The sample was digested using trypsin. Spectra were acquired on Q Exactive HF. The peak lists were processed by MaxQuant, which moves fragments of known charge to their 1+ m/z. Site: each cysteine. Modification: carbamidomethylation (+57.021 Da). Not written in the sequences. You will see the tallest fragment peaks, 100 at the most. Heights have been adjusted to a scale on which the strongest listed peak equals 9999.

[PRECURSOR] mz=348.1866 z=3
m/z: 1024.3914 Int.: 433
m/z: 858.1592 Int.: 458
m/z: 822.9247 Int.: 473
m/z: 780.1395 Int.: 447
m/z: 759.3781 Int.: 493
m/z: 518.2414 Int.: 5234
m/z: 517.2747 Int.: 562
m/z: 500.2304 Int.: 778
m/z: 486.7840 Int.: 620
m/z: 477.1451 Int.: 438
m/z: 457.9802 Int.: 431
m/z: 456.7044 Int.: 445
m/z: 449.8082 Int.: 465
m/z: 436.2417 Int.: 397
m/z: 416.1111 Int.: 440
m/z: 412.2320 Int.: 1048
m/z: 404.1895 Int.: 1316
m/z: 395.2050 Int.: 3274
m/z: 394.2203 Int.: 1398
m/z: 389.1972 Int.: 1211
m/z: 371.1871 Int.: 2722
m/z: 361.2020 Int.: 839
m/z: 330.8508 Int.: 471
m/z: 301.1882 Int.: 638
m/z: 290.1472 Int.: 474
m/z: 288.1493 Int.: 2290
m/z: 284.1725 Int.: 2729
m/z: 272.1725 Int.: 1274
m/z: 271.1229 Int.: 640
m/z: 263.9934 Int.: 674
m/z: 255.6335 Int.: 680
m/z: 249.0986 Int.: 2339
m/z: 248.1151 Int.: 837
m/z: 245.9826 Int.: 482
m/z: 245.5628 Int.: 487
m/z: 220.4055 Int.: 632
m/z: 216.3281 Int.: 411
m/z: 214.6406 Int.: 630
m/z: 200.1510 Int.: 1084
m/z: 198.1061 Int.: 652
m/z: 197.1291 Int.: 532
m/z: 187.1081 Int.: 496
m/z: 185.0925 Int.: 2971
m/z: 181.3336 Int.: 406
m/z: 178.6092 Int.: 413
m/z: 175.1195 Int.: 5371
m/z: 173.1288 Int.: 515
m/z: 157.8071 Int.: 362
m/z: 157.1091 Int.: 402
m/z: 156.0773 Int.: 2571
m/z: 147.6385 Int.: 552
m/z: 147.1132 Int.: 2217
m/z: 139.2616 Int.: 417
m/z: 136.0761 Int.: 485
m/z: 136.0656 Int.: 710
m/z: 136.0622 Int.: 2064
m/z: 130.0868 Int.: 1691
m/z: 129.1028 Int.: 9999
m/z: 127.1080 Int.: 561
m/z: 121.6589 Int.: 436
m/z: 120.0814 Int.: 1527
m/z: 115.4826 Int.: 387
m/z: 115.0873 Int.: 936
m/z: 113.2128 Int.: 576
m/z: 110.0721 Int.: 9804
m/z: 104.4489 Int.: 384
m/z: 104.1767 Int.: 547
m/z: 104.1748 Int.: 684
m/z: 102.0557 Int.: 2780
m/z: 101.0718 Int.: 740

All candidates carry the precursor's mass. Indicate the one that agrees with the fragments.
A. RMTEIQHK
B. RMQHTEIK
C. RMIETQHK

Best fit: A

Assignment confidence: confident
Peak labels: 147.1132 y1 | 284.1725 y2 | 412.2320 y3 | 288.1493 b2 | 389.1972 b3 | 518.2414 b4 | 759.3781 b6 | 129.1028 y1-18 | 130.0868 y1-17 | 394.2203 y3-18 | 395.2050 y3-17 | 198.1061 y3-17(2+) | 271.1229 b2-17 | 136.0656 b2-17(2+) | 371.1871 b3-18 | 500.2304 b4-18 | 361.2020 a3 | 101.0718 Q immonium | 102.0557 E immonium | 110.0721 H immonium